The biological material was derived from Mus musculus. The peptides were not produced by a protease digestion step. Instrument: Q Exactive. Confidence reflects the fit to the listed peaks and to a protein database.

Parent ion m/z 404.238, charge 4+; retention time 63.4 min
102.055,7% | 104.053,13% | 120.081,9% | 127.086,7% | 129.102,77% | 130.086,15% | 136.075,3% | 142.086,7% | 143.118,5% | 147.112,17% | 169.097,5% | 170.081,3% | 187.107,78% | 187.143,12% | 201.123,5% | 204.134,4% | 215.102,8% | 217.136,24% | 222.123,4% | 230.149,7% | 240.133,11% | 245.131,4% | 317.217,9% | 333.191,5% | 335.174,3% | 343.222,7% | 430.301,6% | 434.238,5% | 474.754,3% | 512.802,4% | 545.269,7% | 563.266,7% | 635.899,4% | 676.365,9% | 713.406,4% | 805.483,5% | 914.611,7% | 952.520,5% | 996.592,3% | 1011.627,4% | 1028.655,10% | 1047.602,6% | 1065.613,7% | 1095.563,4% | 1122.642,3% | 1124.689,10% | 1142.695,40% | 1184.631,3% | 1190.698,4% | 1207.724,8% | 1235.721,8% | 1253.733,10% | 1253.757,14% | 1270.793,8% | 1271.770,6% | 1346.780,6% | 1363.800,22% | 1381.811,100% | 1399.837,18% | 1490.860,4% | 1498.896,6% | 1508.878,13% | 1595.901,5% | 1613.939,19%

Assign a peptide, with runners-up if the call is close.
DVEKNNSRIKLGLK - 0.99

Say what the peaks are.
147.112: y1
317.217: y3
430.301: y4
914.611: y8
1028.655: y9
1142.695: y10
1270.793: y11
635.899: y11++
1399.837: y12
1498.896: y13
215.102: b2
1184.631: b10
129.102: y1-H2O
130.086: y1-NH3
1011.627: y9-NH3
1124.689: y10-H2O
1253.757: y11-NH3
1381.811: y12-H2O
187.107: a2
1613.939: precursor
102.055: Imm-E

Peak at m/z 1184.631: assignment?
For m/z 1184.631, the assignment is b10: the first 10 residues (DVEKNNSRIK), charge 1+.